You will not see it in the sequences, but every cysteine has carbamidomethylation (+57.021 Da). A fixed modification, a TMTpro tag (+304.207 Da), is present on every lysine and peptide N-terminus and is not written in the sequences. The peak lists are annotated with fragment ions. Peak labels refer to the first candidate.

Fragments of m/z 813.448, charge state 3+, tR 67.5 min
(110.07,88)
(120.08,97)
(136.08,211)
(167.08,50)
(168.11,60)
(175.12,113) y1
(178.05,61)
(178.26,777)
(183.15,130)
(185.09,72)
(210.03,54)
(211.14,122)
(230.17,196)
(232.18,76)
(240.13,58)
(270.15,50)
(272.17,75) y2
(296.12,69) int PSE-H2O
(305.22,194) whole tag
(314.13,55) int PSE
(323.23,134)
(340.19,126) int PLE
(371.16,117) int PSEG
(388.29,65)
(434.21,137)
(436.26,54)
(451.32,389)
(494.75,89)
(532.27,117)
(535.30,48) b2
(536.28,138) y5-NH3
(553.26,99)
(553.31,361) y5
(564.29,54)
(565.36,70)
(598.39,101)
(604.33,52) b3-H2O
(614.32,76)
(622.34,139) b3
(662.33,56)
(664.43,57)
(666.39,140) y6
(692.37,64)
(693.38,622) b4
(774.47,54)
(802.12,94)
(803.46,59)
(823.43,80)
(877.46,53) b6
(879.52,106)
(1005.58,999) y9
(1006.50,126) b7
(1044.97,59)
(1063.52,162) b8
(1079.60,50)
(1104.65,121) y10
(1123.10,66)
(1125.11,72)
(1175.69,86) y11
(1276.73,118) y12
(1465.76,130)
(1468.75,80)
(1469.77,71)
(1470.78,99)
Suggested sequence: ETSAPSEGVTAVPLEIPPSPR, strong, 90%
Modified residues: only the fixed ones
Elemental formula: C101[13C]7H177N25[15N]2O36
Theoretical neutral mass: 2437.3025 Da
Bonds covered: 14 of 20
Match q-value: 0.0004
Taxon: Mus musculus
Residues whose order the peaks leave open: E1-T2, P5-S6, P13-E15, P17-S19

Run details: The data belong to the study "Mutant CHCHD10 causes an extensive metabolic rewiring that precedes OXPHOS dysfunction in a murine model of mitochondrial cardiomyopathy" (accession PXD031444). This one is from Mus musculus. Recorded for this sample: material: heart. The protease here was trypsin. Setup: Orbitrap Fusion Lumos, HCD.